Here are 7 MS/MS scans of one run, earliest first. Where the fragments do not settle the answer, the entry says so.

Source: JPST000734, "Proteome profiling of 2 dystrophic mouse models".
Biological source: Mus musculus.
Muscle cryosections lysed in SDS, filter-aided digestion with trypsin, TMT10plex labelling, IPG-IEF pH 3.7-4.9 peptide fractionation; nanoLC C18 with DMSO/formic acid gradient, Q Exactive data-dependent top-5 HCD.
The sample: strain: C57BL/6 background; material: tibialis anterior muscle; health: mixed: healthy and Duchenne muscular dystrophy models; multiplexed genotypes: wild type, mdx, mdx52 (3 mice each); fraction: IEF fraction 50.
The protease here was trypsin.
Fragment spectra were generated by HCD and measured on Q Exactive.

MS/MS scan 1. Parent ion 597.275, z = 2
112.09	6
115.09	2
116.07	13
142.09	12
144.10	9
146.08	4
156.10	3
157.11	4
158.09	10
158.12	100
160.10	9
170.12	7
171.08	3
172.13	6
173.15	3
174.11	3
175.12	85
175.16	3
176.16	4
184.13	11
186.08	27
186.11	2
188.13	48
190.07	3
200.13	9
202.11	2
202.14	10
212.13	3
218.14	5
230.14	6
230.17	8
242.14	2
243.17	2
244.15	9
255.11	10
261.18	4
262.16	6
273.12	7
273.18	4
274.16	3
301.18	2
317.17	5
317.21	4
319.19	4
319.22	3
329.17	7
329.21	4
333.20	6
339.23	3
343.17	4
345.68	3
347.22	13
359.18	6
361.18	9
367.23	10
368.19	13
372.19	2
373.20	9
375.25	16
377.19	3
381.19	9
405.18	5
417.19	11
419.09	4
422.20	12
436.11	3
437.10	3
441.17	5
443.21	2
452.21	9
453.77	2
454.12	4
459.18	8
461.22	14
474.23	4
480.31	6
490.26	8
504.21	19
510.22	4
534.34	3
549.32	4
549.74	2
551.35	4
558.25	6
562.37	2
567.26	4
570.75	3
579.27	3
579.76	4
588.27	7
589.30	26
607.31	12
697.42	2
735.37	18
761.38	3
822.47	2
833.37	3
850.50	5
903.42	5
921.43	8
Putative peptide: [TMT6plex]-HIAEDADR, carrying a calcium ion in place of two protons (+37.947 Da) at an undetermined site (90%)
Fragment matches:
- 175.12: y1+
- 417.19: b5++
- 367.23: b1+
- 158.09: y1-NH3+
- 361.18: y3+
- 230.17: cleaved tag
- 459.18: y4-NH3+
- 588.27: p-H2O++
- 273.12: y2-NH3+
- 480.31: b2+
- 112.09: R-NH3 immonium
- 157.11: y1-H2O+
- 551.35: b3+
- 343.17: y3-H2O+
- 510.22: b7++
- 339.23: a1+
- 833.37: b5+

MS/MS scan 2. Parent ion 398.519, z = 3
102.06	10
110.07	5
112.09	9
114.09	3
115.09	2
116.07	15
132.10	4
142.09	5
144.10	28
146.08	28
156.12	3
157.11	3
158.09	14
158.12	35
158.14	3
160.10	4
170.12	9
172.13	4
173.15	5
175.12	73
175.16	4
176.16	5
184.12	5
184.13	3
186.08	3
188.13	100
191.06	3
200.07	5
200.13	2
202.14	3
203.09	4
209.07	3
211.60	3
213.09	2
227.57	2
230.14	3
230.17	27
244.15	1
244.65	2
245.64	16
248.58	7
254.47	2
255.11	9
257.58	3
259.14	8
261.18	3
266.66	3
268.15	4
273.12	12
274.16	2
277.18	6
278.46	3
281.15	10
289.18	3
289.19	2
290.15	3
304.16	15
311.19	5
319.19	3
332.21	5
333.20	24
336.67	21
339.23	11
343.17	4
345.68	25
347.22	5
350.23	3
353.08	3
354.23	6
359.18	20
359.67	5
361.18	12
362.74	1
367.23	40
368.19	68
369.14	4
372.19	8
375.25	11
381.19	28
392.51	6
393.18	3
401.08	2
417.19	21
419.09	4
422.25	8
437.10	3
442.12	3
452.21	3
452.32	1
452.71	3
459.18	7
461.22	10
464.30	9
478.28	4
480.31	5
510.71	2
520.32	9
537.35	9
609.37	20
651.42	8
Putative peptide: [TMT6plex]-HIAEDADR, carrying a calcium ion in place of two protons (+37.947 Da) at an undetermined site (90%)
Fragment matches:
- 175.12: y1+
- 367.23: b1+
- 230.17: cleaved tag
- 417.19: b5++
- 158.09: y1-NH3+
- 273.12: y2-NH3+
- 361.18: y3+
- 339.23: a1+
- 112.09: R-NH3 immonium
- 459.18: y4-NH3+
- 392.51: p-H2O+++
- 359.67: b4++
- 480.31: b2+
- 184.12: b1++
- 110.07: H immonium
- 343.17: y3-H2O+
- 452.71: b6++
- 157.11: y1-H2O+
- 290.15: y2+
- 452.32: a2+

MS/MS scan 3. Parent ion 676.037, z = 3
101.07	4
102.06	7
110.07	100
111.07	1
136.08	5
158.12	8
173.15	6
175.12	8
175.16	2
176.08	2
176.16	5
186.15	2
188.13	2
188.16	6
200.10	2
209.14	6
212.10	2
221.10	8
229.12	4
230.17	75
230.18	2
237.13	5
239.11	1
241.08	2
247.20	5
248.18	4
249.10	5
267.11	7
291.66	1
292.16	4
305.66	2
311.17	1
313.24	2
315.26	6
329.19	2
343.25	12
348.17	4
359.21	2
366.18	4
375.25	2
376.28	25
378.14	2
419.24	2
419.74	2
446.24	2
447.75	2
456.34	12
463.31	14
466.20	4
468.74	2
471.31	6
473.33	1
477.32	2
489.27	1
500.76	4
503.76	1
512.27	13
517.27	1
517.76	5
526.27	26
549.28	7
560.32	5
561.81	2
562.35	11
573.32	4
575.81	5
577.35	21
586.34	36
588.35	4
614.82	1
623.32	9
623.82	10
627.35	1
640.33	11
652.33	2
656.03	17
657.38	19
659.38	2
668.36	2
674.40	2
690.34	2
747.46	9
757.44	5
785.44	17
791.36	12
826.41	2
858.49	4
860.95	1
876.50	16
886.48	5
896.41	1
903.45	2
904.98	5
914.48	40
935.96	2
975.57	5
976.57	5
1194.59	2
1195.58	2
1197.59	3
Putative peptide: [TMT6plex]-NLEAQHK[Succinyl]ELEEK[TMT6plex] (85%); alternatively another sequence or form (15%)
Modifications: a TMT 6/10/11-plex tag on the N-terminus, succinylation on K7 and a TMT 6/10/11-plex tag on K12
Elemental formula: C82[13C]8H146N20[15N]2O30
Fragment matches:
- 110.07: H immonium
- 230.17: cleaved tag
- 586.34: b3+
- 376.28: y1+
- 657.38: b4+
- 785.44: b5+
- 876.50: y5+
- 640.33: b8++
- 102.06: E immonium
- 575.81: b7++
- 757.44: a5+
- 101.07: Q immonium
- 466.20: EAQH internal

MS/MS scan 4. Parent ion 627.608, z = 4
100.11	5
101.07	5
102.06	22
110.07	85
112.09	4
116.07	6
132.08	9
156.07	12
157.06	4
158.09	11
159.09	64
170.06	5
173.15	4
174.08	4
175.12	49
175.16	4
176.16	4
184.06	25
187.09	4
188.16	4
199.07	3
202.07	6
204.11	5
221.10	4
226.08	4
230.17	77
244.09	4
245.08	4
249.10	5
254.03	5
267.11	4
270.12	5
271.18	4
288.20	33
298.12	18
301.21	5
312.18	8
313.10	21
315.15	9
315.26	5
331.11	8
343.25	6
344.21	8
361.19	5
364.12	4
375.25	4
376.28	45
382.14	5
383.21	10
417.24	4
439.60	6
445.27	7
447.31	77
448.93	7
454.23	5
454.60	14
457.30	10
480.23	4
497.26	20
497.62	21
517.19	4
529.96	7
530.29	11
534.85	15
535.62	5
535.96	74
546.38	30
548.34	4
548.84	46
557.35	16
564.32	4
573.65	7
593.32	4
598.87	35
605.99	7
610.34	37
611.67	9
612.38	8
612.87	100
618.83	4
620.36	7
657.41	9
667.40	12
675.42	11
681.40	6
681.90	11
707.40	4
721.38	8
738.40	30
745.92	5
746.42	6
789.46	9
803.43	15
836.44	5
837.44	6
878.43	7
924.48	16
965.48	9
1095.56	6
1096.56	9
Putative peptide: [TMT6plex]-IIK[TMT6plex]D[Dehydrated]GEQHEDLNEVAK[TMT6plex] (80%); alternatively [TMT6plex]-IIK[TMT6plex]DGE[Dehydrated]QHEDLNEVAK[TMT6plex] (5%); alternatively another sequence or form (15%)
Fragment matches for the first candidate:
- 612.87: b7++
- 110.07: H immonium
- 447.31: y2+
- 230.17: cleaved tag
- 535.96: b10+++
- 548.84: b6++
- 376.28: y1+
- 546.38: y3+
- 102.06: E immonium
- 497.62: b9+++
- 803.43: b10++
- 454.60: b8+++
- 675.42: y4+
- 789.46: y5+
- 611.67: b12+++
- 657.41: y4-H2O+
- 573.65: b11+++
- 343.25: b1+
- 681.40: b8++
- 746.42: b9++ iso1
- 101.07: Q immonium
- 315.26: a1+
- 382.14: HED internal
- 745.92: b9++
- 364.12: HED-H2O internal

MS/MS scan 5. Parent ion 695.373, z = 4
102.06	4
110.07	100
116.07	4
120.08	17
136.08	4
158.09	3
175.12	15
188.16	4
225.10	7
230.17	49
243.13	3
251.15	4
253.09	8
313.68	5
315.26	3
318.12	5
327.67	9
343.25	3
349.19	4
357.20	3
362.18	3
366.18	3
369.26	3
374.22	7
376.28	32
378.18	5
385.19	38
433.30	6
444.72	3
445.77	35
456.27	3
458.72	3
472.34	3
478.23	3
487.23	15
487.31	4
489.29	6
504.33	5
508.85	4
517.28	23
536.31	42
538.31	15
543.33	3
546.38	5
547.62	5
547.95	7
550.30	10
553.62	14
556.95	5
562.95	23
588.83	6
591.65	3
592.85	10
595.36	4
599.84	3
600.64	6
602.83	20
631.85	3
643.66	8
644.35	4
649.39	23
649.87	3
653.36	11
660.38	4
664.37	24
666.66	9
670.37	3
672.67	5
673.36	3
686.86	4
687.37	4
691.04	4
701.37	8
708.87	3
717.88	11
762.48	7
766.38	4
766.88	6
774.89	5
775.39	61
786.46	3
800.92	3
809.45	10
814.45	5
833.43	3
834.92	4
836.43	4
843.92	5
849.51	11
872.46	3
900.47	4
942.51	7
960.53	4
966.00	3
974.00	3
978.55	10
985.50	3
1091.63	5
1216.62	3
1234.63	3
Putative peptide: [TMT6plex]-K[TMT6plex]TSDANETEDHLESLIC[Carbamidomethyl]K[TMT6plex] isolated at M+1 (99%)
Modifications: a TMT 6/10/11-plex tag on the N-terminus, a TMT 6/10/11-plex tag on K1, carbamidomethylation on C17 and a TMT 6/10/11-plex tag on K18
Elemental formula: C109[13C]12H200N27[15N]3O41S
Fragment matches:
- 110.07: H immonium
- 775.39: b10++
- 230.17: cleaved tag
- 536.31: y2+
- 445.77: b4++
- 376.28: y1+
- 649.39: y3+
- 562.95: b11+++
- 602.83: b7++
- 538.31: b6++
- 717.88: b9++
- 849.51: y5+
- 653.36: b8++
- 978.55: y6+
- 253.09: DH internal
- 643.66: b13+++
- 225.10: DH-CO internal
- 762.48: y4+
- 600.64: b12+++
- 766.88: b10-NH3++
- 672.67: b14+++
- 843.92: b11++
- 1091.63: y7+
- 766.38: b10-H2O++
- 644.35: b8-H2O++
- 251.15: HL internal
- 102.06: E immonium
- 834.92: b11-H2O++
- 900.47: b12++
- 960.53: y6-H2O+
- 708.87: b9-H2O++
- 366.18: DHL internal
- 243.13: LE internal

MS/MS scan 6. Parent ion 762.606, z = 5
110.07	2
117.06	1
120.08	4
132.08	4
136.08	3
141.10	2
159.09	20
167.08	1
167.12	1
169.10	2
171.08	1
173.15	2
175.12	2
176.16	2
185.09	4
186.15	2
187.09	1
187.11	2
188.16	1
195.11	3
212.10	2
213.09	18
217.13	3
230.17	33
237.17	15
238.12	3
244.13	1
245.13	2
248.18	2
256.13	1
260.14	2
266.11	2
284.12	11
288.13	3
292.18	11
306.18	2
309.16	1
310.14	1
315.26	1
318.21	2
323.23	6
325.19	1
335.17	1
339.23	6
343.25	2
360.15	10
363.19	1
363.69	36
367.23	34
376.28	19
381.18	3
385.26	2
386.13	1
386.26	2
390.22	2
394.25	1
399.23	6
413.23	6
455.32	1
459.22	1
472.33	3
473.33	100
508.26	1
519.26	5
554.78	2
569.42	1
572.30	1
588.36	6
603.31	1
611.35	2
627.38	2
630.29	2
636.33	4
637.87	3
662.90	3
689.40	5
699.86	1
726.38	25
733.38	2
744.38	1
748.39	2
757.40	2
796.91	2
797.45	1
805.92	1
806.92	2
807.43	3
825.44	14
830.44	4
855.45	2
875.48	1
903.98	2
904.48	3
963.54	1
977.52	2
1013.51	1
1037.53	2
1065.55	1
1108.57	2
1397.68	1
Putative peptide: [TMT6plex]-HPFDVPDAPPPPNIVDVRHDSVSLTWTDPK[TMT6plex] isolated at M+2 (90%)
Modifications: a TMT 6/10/11-plex tag on the N-terminus and a TMT 6/10/11-plex tag on K30
Elemental formula: C168[13C]8H266N42[15N]2O50
Fragment matches:
- 473.33: y2+
- 363.69: b4++
- 367.23: b1+
- 230.17: cleaved tag
- 726.38: b4+
- 159.09: W immonium
- 376.28: y1+
- 213.09: PD internal
- 237.17: y2++
- 825.44: b5+
- 284.12: PDA internal
- 360.15: PFD internal
- 588.36: y3+
- 339.23: a1+
- 413.23: b5++
- 689.40: y4+
- 519.26: b7++
- 185.09: PD-CO internal
- 120.08: F immonium
- 636.33: PPNIVD internal
- 381.18: PDAP internal
- 288.13: TW internal
- 195.11: PP internal
- 217.13: PF-CO internal
- 1108.57: b8+
- 554.78: b8++
- 611.35: b3+
- 260.14: TW-CO internal
- 141.10: AP-CO internal
- 212.10: PN internal
- 110.07: H immonium
- 245.13: PF internal
- 187.11: SV internal
- 169.10: AP internal
- 306.18: b3++
- 1037.53: b7+
- 796.91: b13-H2O++
- 309.16: PPN internal
- 167.12: PP-CO internal
- 325.19: PNI internal
- 603.31: b9++
- 459.22: PFDV internal
- 508.26: DVRH internal
- 875.48: y5+
- 455.32: y2-H2O+
- 797.45: a5+

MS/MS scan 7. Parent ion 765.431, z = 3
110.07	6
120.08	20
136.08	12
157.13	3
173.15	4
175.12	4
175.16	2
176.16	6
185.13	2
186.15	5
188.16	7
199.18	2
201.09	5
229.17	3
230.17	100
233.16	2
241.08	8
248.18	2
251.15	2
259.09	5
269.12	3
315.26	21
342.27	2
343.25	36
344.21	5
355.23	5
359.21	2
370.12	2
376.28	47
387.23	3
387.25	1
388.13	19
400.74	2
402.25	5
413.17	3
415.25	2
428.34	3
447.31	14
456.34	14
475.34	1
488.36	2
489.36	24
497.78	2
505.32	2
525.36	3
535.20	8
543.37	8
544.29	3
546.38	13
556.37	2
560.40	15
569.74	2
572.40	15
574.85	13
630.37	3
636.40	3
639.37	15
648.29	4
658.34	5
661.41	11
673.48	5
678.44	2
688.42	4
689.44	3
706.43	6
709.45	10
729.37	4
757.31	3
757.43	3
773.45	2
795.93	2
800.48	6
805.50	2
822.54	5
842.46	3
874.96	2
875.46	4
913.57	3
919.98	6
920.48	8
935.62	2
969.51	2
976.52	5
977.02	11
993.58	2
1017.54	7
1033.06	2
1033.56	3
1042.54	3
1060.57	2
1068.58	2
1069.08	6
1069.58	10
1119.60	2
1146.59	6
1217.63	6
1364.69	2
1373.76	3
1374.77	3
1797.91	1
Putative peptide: [TMT6plex]-LLSYVDD[Dehydrated]EAFIRDVAK[TMT6plex] (65%); alternatively [TMT6plex]-LLSYVD[Dehydrated]DEAFIRDVAK[TMT6plex] (25%)
Fragment matches for the first candidate:
- 230.17: cleaved tag
- 376.28: y1+
- 343.25: b1+
- 315.26: a1+
- 120.08: F immonium
- 639.37: y9++
- 447.31: y2+
- 456.34: b2+
- 546.38: y3+
- 574.85: y8++
- 136.08: Y immonium
- 661.41: y4+
- 977.02: y15++ iso1
- 543.37: b3+
- 920.48: y14++ iso1
- 1017.54: b7+
- 706.43: b4+
- 800.48: y5-NH3+
- 919.98: y14++
- 1146.59: b8+
- 1217.63: b9+
- 976.52: y15++
- 201.09: EA internal
- 688.42: b4-H2O+
- 428.34: a2+
- 1374.77: y10+
- 913.57: y6-NH3+
- 525.36: b3-H2O+
- 630.37: y9-H2O++
- 1364.69: b10+
- 678.44: a4+
- 874.96: b13++
- 805.50: b5+
- 400.74: y5-NH3++